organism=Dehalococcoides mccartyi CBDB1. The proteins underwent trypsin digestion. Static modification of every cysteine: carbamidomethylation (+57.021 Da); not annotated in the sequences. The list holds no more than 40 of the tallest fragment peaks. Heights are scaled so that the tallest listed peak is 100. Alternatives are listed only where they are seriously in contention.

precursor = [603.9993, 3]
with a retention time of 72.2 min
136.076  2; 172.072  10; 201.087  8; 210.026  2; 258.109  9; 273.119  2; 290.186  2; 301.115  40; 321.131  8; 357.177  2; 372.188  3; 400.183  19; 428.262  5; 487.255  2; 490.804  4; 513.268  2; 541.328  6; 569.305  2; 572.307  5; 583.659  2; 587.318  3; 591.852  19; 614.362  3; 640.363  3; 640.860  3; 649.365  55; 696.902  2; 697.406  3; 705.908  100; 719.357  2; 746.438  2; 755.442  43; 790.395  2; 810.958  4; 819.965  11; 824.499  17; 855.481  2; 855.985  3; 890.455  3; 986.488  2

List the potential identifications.
[Carbamyl]-GAEVIDTTRPLSVPVGR
How sure: 90%

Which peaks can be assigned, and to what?
172.072 -> b2, 201.087 -> AE internal, 273.119 -> a3, 301.115 -> b3, 372.188 -> a4, 400.183 -> b4, 428.262 -> y4, 490.804 -> y9²⁺, 513.268 -> b5, 541.328 -> y10²⁺, 591.852 -> y11²⁺, 614.362 -> y6, 640.363 -> y12-H2O²⁺, 640.860 -> y12-H2O²⁺+i, 649.365 -> y12²⁺, 696.902 -> y13-H2O²⁺, 697.406 -> y13-H2O²⁺+i, 705.908 -> y13²⁺, 746.438 -> y14-H2O²⁺, 755.442 -> y14²⁺, 810.958 -> y15-H2O²⁺, 819.965 -> y15²⁺, 824.499 -> y8, 855.481 -> y16²⁺, 855.985 -> y16²⁺+i, 986.488 -> b9

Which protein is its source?
ATP synthase subunit beta (atpD, Q3ZZT7), residues 66 to 82.

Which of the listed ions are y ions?
y4, y6, y8, y9, y10, y11, y12, y13, y14, y15 and y16.

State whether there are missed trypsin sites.
No site was missed.